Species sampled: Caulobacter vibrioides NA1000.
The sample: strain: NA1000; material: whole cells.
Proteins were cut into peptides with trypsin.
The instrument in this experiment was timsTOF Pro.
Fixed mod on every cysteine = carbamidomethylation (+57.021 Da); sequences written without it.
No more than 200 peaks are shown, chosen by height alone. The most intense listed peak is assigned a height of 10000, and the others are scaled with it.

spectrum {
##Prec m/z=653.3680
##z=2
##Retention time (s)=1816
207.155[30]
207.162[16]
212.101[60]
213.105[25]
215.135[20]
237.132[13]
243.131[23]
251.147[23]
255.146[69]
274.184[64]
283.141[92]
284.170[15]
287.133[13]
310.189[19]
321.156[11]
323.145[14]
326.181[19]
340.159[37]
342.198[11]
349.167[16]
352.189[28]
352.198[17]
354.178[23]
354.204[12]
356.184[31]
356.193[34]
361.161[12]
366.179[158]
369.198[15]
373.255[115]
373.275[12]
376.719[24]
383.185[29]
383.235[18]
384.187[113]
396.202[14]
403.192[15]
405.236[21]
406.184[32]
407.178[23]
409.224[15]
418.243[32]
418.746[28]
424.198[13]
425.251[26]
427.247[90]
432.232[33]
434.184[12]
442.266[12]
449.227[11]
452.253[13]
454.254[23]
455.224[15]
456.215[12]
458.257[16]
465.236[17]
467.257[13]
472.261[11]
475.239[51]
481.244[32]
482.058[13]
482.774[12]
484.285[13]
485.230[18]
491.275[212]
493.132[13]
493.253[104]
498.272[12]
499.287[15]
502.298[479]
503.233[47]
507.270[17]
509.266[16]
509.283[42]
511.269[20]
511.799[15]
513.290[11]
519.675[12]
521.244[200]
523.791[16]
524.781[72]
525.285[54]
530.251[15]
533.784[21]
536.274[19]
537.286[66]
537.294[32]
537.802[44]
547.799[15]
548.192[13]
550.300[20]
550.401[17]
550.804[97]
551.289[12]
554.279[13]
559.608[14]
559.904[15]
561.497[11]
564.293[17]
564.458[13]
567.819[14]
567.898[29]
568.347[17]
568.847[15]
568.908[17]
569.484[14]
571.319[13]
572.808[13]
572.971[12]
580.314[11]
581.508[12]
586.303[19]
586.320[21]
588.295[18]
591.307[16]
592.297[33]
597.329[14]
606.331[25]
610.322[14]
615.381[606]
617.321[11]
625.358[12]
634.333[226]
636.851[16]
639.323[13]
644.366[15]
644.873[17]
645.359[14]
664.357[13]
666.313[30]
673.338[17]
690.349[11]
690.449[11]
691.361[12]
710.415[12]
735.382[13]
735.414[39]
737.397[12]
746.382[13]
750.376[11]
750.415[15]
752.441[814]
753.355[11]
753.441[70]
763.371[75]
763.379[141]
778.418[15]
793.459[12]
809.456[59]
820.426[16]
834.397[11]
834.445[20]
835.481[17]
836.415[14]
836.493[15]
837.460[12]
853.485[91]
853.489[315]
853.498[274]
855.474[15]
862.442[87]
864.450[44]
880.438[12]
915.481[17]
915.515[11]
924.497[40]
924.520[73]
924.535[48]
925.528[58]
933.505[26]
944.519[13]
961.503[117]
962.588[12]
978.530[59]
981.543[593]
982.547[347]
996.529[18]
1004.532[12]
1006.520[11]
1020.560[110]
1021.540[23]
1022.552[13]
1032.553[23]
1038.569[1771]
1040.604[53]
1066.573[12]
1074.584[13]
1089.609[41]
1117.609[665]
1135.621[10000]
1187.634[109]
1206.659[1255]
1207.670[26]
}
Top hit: VAPGGATHLEVVR (99%)
Theoretical neutral mass: 1304.7201 Da; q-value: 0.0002; Protein match: Protein-glutamate methylesterase/protein-glutamine glutaminase 1 (cheB1, O87717); Position in protein: 226-238; Taxon: Caulobacter vibrioides; Precursor neutral mass: 1304.721 Da; Cleavage: one end was not made by the enzyme; Residues whose order the peaks leave open: V12-R13
Peak identities:
internal PGG: 212.101
y2: 274.184
internal APGG: 283.141
internal GGAT: 287.133
internal THL: 352.198
y3: 373.255
internal PGGAT: 384.187
y7-H2O²⁺: 418.243
y7-H2O²⁺ M+1: 418.746
y7²⁺: 427.247
y8-NH3²⁺: 454.254
y4-H2O: 484.285
y9²⁺: 491.275
y4: 502.298
y10-NH3²⁺: 511.269
internal PGGATH: 521.244
y5: 615.381
p-H2O²⁺: 644.366
p-H2O²⁺ M+1: 644.873
b8-H2O: 673.338
y6-NH3: 735.414
y6: 752.441
y6 M+1: 753.441
y7-H2O: 835.481
y7: 853.489
y8: 924.520
y8 M+1: 925.528
y9: 981.543
y9 M+1: 982.547
y10-H2O: 1020.560
y10-NH3: 1021.540
y10-NH3 M+1: 1022.552
b11: 1032.553
y10: 1038.569
y11-H2O: 1117.609
y11: 1135.621
y12: 1206.659
y12 M+1: 1207.670